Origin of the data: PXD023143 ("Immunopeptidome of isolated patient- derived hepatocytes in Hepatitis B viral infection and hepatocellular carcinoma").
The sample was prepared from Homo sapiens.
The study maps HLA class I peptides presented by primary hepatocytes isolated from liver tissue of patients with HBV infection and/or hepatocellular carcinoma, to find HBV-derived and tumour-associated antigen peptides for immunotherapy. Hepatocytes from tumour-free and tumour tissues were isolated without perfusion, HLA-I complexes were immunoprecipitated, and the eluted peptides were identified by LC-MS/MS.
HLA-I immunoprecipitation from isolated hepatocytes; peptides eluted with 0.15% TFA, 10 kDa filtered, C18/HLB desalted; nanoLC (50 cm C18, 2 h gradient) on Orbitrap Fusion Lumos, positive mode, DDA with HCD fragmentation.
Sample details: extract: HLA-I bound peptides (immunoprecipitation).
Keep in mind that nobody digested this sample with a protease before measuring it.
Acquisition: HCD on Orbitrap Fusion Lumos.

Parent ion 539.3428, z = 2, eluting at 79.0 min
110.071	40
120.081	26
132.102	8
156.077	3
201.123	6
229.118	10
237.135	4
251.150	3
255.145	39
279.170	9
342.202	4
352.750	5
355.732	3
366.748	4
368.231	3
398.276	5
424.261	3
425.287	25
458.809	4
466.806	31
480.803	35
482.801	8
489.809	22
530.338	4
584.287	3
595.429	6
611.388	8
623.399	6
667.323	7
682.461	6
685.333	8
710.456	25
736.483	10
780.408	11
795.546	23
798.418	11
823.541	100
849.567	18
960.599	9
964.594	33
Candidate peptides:
- IDLLRVIHV: 0.99
Mods: none; Calculated mass: 1076.6706 Da; Precursor mass error: +0.4 ppm; Explained intensity: 72%; Bonds covered: 8 of 8; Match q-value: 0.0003; From protein: Ataxin-10 (ATXN10, Q9UBB4); Precursor neutral mass: 1076.671 Da; Residues whose order the peaks leave open: none
Marked peaks: {"H immonium": 110.071, "a2": 201.123, "b2": 229.118, "y2-H2O": 237.135, "int IH": 251.150, "y2": 255.145, "b3": 342.202, "b6++": 355.732, "y3": 368.231, "y7++": 425.287, "b8++": 480.803, "y8++": 482.801, "p-H2O++": 530.338, "b5": 611.388, "y5": 623.399, "a6": 682.461, "b6": 710.456, "y6": 736.483, "a7": 795.546, "b7": 823.541, "y7": 849.567, "b8": 960.599, "y8": 964.594}